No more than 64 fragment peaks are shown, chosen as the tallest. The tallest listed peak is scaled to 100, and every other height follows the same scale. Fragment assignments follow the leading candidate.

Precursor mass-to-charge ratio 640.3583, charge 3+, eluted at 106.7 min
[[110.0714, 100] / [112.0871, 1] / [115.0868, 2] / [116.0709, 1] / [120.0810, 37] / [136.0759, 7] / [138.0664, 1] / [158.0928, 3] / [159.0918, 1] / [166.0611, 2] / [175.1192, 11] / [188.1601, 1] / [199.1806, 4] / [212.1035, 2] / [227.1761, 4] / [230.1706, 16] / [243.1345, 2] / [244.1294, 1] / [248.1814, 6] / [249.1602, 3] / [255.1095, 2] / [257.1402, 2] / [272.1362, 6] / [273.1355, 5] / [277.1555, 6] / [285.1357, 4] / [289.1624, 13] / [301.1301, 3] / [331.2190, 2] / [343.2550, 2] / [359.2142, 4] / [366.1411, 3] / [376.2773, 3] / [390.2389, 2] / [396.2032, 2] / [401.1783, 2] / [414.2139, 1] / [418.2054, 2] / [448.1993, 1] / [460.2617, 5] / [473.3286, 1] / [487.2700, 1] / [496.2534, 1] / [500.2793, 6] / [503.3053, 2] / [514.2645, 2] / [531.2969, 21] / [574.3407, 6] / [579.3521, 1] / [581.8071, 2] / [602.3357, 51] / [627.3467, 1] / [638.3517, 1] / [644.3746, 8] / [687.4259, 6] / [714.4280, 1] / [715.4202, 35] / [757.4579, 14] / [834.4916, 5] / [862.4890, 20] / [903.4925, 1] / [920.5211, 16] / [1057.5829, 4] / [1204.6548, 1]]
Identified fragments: 175.12 [y(1) +R], 289.16 [y(2) +N], 418.21 [y(3) +E], 644.37 [y(5) +II], 757.46 [y(6) +L], 920.52 [y(7) +Y], 1057.58 [y(8) +H], 1204.65 [y(9) +F], 359.21 [b(1) +[+229.1629]-E], 460.26 [b(2) +T], 531.30 [b(3) +A], 602.34 [b(4) +A], 715.42 [b(5) +I], 862.49 [b(6) +F], 500.28 [b(7)^2 +H], 581.81 [b(8)^2 +Y], 638.35 [b(9)^2 +L], 158.09 [y(1)-NH3], 272.14 [y(2)-NH3], 401.18 [y(3)-NH3], 514.26 [y(4)-NH3], 257.14 [y(4)-H2O^2], 627.35 [y(5)-NH3], 903.49 [y(7)-NH3], 331.22 [a(1)], 503.31 [a(3)], 574.34 [a(4)], 687.43 [a(5)], 834.49 [a(6)], 199.18 [int(LI-CO)], 227.18 [int(LI)], 243.13 [int(IE)], 244.13 [int(TAA)], 249.16 [int(YL-CO)], 273.14 [int(HY-CO)], 277.16 [int(YL)], 285.14 [int(FH)], 301.13 [int(HY)], 390.24 [int(YLI)], 414.21 [int(HYL)], 448.20 [int(FHY)], 110.07 [imm H], 112.09 [imm R-NH3], 120.08 [imm F], 136.08 [imm Y], 230.17 [intact tag]
Leading candidate: [+229.1629]-ETAAIFHYLIIENR
Estimated confidence: 0.99
Competing matches: nothing close
Modified residues: a TMT 6/10/11-plex tag on the N-terminus
Elemental formula: C86[13C]4H140N21[15N]O24
Monoisotopic mass: 1918.0515 Da
Error: +0.8 ppm
Bond coverage: 12 of 13
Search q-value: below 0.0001
Residues the ladder does not order: none

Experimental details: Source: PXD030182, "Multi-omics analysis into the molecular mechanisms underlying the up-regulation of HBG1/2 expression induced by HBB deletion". Origin (species): Homo sapiens. Experimental condition: strain: HUDEP2; material: cells; mixed conditions: wild type and HBB knockout. Cleavage enzyme: trypsin. Acquisition details: instrument LTQ Orbitrap, fragmentation HCD.